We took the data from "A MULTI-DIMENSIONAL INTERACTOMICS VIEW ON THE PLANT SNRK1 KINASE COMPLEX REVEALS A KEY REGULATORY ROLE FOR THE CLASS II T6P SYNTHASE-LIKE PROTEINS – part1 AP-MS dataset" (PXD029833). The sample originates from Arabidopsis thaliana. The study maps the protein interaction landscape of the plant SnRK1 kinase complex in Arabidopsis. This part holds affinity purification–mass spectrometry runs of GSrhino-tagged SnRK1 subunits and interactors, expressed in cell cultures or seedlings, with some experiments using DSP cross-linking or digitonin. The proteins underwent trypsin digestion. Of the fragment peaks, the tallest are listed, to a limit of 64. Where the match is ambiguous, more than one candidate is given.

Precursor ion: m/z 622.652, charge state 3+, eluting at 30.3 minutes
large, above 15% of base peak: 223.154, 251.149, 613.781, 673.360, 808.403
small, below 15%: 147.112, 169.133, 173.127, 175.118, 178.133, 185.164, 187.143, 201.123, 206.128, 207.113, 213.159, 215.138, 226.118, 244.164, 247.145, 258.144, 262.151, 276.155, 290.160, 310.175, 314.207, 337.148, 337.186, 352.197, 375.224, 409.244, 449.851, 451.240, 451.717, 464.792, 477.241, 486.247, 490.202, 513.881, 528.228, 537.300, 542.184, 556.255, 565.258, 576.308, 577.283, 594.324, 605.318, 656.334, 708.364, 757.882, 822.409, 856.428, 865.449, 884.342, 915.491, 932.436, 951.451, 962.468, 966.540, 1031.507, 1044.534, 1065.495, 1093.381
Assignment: HITLENNENKPVTNSR (prob. 0.99)
Formula: C77H128N26O28
Matched intensity: 58%
Backbone bonds with an ion: 12 of 15
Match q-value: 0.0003
Neutral mass: 1864.934 Da
Order not fixed by the main ion series: H1-I2, L4-E5, T13-N14
Annotated peaks: int VT-28 (173.127), y1 (175.118), int IT-28 (187.143), int VT (201.123), int IT (215.138), a2 (223.154), b2 (251.149), y2 (262.151), y6^2 (337.186), b3 (352.197), y4 (477.241), y5 (576.308), b5 (594.324), y6-17 (656.334), y6 (673.360), b6 (708.364), y13^2 (757.882), y14^2 (808.403), b7 (822.409), y15-17^2 (856.428), y8 (915.491), b8 (951.451), y9 (1044.534), b9 (1065.495)